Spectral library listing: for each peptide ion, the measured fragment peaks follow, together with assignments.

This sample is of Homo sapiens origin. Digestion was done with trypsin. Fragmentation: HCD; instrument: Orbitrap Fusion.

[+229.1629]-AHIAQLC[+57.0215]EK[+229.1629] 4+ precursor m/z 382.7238
101.071 47 Q immonium
102.055 90 E immonium
110.071 167 H immonium
116.016 168
133.043 309 C(cam) immonium
157.125 24
173.453 23
173.463 32
175.087 24
175.119 22
186.153 21
188.159 37
192.631 49
197.128 19
199.071 20
200.103 50 internal AQ
205.639 55
219.637 79 b2 2+
230.170 512 intact tag
244.158 38 y2-H2O 2+
248.181 271
262.181 75
269.662 19
273.212 25 a1
275.192 45
276.178 266 b3 2+
297.700 20
301.207 94 b1
311.697 333 b4 2+
313.187 26 internal IAQ
320.210 204
326.684 92
329.238 27
331.254 23
343.254 23
359.248 20 y1-NH3
361.729 142
365.239 23
375.272 31
375.726 567 b5 2+
376.275 822 y1
386.260 113
409.758 33
410.271 67 a2
432.268 49 b6 2+
437.263 37
438.266 999 b2
487.308 307 y2-H2O
489.359 264
505.318 561 y2
515.302 209
523.355 52 a3
551.350 219 b3
594.392 25 a4
602.444 55
621.388 21
622.387 577 b4
624.372 41
630.311 20
648.324 36 y3-NH3
652.362 160
665.349 77 y3
722.448 23 a5
750.446 138 b5
Probability correct: 99%

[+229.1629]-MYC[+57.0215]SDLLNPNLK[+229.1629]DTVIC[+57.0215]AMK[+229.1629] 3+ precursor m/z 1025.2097
113.912 109
113.917 53
113.949 163
113.954 79
113.986 123
113.991 62
114.023 114
114.028 54
173.150 84
173.462 74
212.103 73 internal NP
230.170 999 intact tag
333.216 200 a1
361.211 511 b1
376.276 377 y1
496.280 69 a2
507.317 211 y2
524.275 278 b2
578.354 200 y3
656.312 63 a3
682.446 50 internal PNLK[+229.1629]
684.306 178 b3
738.386 483 y4
762.440 130 y9 2+
771.339 89 b4
797.476 74 internal PNLK[+229.1629]D
818.982 145 y10 2+
851.470 447 y5
886.366 919 b5
916.024 63 y12-NH3 2+
924.029 51
924.530 872 y12 2+
950.538 174 y6
954.511 213 b12 2+
973.039 69 y13-NH3 2+
981.553 289 y13 2+
997.593 50
999.450 462 b6
1012.027 398 b13 2+
1019.210 151 parent-H2O 3+
1019.540 539 parent-NH3 3+
1038.093 107 y14 2+
1051.585 399 y7
1062.549 172 b14 2+
1084.539 54 a7
1094.636 259 y15 2+
1098.586 76
1112.084 191 b15 2+
1112.532 440 b7
1166.613 270 y8
1168.623 153 b16 2+
1195.665 71 y17 2+
1198.584 73 a8
1226.576 570 b8
1275.679 76 y18 2+
1349.686 62 b19 2+
1357.212 111 y19 2+
1422.739 74
1450.245 54
1458.257 77
1458.753 307
1523.875 86 y9
1693.938 85
1848.056 67 y12
Probability correct: 99%